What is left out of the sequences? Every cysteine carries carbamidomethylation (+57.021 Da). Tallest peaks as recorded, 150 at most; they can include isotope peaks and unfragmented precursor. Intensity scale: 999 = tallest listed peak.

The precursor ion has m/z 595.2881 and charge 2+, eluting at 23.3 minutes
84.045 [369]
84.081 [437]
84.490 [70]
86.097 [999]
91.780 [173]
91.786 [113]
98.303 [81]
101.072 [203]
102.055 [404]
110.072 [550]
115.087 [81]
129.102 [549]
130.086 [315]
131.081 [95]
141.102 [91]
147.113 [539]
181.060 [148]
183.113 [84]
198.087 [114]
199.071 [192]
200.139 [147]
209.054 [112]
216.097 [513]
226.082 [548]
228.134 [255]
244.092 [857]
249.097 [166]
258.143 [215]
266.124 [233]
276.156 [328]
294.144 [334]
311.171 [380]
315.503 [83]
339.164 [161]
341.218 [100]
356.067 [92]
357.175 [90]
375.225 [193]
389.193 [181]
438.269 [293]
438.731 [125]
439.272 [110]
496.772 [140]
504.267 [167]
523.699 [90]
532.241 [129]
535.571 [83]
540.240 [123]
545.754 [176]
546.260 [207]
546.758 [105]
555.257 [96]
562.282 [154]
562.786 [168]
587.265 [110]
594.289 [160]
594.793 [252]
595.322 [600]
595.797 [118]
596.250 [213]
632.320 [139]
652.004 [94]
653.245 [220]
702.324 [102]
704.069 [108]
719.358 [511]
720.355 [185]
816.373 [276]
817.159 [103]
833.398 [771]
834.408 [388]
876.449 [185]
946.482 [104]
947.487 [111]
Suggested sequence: ENINSQEVEK (0.99)
Chemical formula: C48H80N14O21 | Precursor error: -0.5 ppm | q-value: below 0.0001 | From protein: Pinin (Pnn, O35691) | Protein's organism: Mus musculus | Observed mass: 1188.562 Da
Annotated peaks: 147.113 y1, 276.156 y2, 375.225 y3, 504.267 y4, 632.320 y5, 719.358 y6, 833.398 y7, 946.482 y8, 244.092 b2, 357.175 b3, 129.102 y1-H2O, 130.086 y1-NH3, 258.143 y2-H2O, 702.324 y6-NH3, 816.373 y7-NH3, 226.082 b2-H2O, 339.164 b3-H2O, 540.240 b5-H2O, 102.055 a1, 216.097 a2, 200.139 int NI-CO, 228.134 int NI, 84.045 E-H2O immonium, 84.081 K-NH3 immonium, 86.097 L/I immonium, 101.072 Q immonium, 720.355 y6 iso1, 834.408 y7 iso1, 947.487 y8 iso1

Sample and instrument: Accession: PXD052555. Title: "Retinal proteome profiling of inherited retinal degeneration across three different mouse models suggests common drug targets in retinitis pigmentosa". The sample was prepared from Mus musculus. The sample: material: retina; genotype: wild type; health: healthy; time: postnatal day 38; setting: dark rearing to postnatal day 28, then cyclic light rearing for 9 days; sex: male. Enzymatic digestion was performed using trypsin. The spectra come from Q Exactive, and fragmentation was by HCD.